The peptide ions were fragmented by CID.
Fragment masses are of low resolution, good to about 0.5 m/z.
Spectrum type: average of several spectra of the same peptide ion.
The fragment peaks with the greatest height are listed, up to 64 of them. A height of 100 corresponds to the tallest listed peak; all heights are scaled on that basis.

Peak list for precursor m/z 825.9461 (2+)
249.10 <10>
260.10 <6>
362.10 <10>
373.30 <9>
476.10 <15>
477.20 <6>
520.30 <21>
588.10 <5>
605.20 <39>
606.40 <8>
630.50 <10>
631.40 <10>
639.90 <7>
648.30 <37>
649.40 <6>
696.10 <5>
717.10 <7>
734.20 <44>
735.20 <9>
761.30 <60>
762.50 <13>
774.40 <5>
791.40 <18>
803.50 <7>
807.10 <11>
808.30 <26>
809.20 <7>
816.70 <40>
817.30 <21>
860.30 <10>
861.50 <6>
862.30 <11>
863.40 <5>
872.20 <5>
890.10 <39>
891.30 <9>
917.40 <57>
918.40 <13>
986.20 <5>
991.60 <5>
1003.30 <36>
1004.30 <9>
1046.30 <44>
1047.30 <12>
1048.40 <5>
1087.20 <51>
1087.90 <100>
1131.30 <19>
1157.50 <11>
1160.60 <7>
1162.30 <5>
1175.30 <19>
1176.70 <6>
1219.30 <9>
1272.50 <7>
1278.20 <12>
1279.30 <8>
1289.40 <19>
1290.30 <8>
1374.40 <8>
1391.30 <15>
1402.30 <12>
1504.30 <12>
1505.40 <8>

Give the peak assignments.
b(2): 249.10
y(2): 260.10
b(3): 362.10
y(3): 373.30
b(4): 476.10
b(4) iso1: 477.20
y(4): 520.30
b(5)-NH3: 588.10
b(5): 605.20
y(5): 648.30
y(5) iso1: 649.40
b(6)-NH3: 717.10
b(6): 734.20
b(6) iso1: 735.20
y(6): 761.30
b(7): 791.40
prec-H2O++: 816.70
y(7): 860.30
a(8): 862.30
b(8)-H2O: 872.20
b(8): 890.10
y(8): 917.40
y(8) iso1: 918.40
b(9)-NH3: 986.20
b(9): 1003.30
b(9) iso1: 1004.30
y(9): 1046.30
y(9) iso1: 1047.30
b(10): 1131.30
y(10)-H2O: 1157.50
y(10): 1175.30
y(11)-NH3: 1272.50
b(11): 1278.20
b(11) iso1: 1279.30
y(11): 1289.40
y(11) iso1: 1290.30
b(12)-NH3: 1374.40
b(12): 1391.30

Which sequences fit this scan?
Q(-17.03)HLNEEGVIQFLLK [near certain, 99%]

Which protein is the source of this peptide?
Esterase YbfF (ybfF, P75736), residues 151 to 164.

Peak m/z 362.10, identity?
It is b(3) at m/z 362.10: the first 3 residues (QHL), charge 1+.

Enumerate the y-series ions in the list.
y2, y3, y4, y5, y6, y7, y8, y9, y10 and y11.